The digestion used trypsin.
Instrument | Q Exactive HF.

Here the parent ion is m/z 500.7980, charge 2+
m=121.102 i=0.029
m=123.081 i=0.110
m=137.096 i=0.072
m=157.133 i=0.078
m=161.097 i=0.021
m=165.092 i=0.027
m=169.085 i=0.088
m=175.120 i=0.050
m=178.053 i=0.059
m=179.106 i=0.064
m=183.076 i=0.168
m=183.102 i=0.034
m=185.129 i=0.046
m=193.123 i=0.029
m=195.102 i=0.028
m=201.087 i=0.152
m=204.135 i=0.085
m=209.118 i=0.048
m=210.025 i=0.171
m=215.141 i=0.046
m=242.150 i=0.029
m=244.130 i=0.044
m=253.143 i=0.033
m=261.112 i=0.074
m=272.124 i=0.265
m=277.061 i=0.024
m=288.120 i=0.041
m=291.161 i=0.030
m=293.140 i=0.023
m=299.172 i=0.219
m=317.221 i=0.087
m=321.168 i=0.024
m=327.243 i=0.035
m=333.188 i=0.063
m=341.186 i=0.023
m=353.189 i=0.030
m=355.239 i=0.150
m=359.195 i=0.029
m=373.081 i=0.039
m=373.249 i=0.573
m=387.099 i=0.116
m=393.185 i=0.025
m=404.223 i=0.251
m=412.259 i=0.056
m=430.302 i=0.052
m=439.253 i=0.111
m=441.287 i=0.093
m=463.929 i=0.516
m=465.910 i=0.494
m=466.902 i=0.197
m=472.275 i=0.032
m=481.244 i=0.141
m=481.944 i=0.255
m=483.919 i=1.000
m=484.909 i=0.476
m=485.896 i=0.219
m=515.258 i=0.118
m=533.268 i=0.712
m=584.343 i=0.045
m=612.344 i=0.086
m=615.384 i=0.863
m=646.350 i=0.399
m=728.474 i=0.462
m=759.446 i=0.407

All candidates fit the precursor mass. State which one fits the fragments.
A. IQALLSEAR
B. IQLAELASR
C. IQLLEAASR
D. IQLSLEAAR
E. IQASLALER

Pick C, IQLLEAASR. Matched b and y ions stand at 3 for A, 6 for B, 8 for C, 5 for D and 4 for E.

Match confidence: probable, 90%
Peak labels: 175.120 y(1), 242.150 b(2), 272.124 EAA internal, 327.243 a(3), 333.188 y(3), 355.239 b(3), 404.223 y(4), 515.258 y(5)-H2O, 533.268 y(5), 646.350 y(6), 759.446 y(7)